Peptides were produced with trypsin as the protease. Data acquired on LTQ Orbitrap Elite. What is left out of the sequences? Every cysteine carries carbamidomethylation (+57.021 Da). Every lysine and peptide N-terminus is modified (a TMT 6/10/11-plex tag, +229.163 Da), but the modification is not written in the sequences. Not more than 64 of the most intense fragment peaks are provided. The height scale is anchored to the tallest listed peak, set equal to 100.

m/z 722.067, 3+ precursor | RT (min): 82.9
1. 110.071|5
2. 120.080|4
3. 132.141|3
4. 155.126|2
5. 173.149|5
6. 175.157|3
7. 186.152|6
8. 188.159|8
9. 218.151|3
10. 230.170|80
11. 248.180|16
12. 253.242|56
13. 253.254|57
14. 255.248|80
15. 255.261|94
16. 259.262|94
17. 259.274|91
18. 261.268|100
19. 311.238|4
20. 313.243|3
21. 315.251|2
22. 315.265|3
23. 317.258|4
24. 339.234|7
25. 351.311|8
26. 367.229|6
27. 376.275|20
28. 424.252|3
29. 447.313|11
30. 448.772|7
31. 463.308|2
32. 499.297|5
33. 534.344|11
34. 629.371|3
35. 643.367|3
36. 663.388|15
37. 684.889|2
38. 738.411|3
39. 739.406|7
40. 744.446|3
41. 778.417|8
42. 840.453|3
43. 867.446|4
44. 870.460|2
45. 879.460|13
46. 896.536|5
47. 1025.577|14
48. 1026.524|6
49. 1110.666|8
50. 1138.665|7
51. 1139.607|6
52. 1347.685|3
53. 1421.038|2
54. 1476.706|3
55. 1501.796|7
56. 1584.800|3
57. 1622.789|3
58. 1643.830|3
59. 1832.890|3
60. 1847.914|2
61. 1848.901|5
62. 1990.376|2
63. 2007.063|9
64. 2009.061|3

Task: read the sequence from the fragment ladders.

The precursor at m/z 722.067 with charge 3+ has a neutral mass of 2163.179 Da.

The y ions, taken from the C-terminus, build up from water plus a proton (19.018):
y1 376.275: +357.257 = K(+229.16)
y2 447.313: +71.038 = A
y3 534.344: +87.031 = S
y4 663.388: +129.044 = E
y5 778.417: +115.029 = D
y6 879.460: +101.043 = T
y7 1026.524: +147.064 = F
y8 1139.607: +113.083 = L/I
End of the y ladder to MH+: 1024.58 = a gap (residues unknown)

b ions: N-terminus first, starting mass one proton (1.007):
b1 367.229: +366.222 = H with the terminal +229.16
b2 424.252: +57.023 = G
b4 896.536: +472.284 = possibly D + K(+229.16)
b5 1025.577: +129.041 = E
b6 1138.665: +113.088 = L/I
b(n) 1501.796: +363.131 = a gap (residues unknown)

So far the sequence reads HG[472.284]ELFTDESAK, with masses in place of the unread parts. Any L could be I.

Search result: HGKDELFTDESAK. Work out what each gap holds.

- K(+229.16)D: calculated 472.285, observed 472.284
Total: 2163.178 Da calculated, 2163.179 Da from the precursor.

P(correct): 99%
What each peak is: 376.275 y1; 447.313 y2; 534.344 y3; 663.388 y4; 778.417 y5; 879.460 y6; 1026.524 y7; 1139.607 y8; 367.229 b1; 424.252 b2; 896.536 b4; 448.772 b4 2+; 1025.577 b5; 1138.665 b6; 643.367 b7 2+; 1501.796 b9; 684.889 b8-H2O 2+; 339.234 a1; 1110.666 a6; 110.071 H immonium; 120.080 F immonium; 230.170 whole tag